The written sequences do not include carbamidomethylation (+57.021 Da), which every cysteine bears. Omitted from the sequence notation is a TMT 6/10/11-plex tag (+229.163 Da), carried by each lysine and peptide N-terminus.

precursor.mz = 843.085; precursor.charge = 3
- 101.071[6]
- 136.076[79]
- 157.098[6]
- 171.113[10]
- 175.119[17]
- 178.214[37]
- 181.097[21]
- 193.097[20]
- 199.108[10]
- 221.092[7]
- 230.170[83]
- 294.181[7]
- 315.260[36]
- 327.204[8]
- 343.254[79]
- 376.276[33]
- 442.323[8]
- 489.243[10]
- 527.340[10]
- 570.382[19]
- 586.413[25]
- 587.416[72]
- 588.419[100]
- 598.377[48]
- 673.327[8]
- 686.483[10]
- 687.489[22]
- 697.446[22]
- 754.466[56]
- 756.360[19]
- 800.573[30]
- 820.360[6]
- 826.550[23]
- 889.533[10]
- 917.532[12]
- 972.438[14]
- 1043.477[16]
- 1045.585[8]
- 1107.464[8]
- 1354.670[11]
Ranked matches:
  IPSAVGYQPTLATDM[Oxidation]GTM[Oxidation]QER	0.90
Modifications: oxidation on M15 and oxidation on M18 | Intensity explained: 49% | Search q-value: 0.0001 | Neutral mass: 2526.233 Da
Peak labels:
- 101.07: Imm-Q
- 136.08: Imm-Y
- 175.12: y1
- 230.17: intact tag
- 315.26: a1
- 343.25: b1
- 527.34: b3
- 570.38: a4
- 598.38: b4
- 673.33: y6-CH4SO
- 697.45: b5
- 754.47: b6
- 820.36: y7-CH4SO
- 889.53: a7
- 917.53: b7
- 1045.59: b8

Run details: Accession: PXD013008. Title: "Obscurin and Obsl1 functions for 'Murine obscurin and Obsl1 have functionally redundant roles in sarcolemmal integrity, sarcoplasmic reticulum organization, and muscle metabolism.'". The sample under study is from Mus musculus. The study asks what unique and redundant roles obscurin and its homolog Obsl1 play in skeletal muscle, using obscurin knockout, muscle-specific Obsl1 knockout and double knockout mice. Tibialis anterior and soleus muscle proteomes were compared between control and knockout genotypes using isobaric labelling with all genotypes multiplexed in one set per muscle. Conditions of this sample: run type: fraction series; material: soleus muscle. Proteolysis: trypsin. Instrument: LTQ Orbitrap Elite (fragmentation by HCD).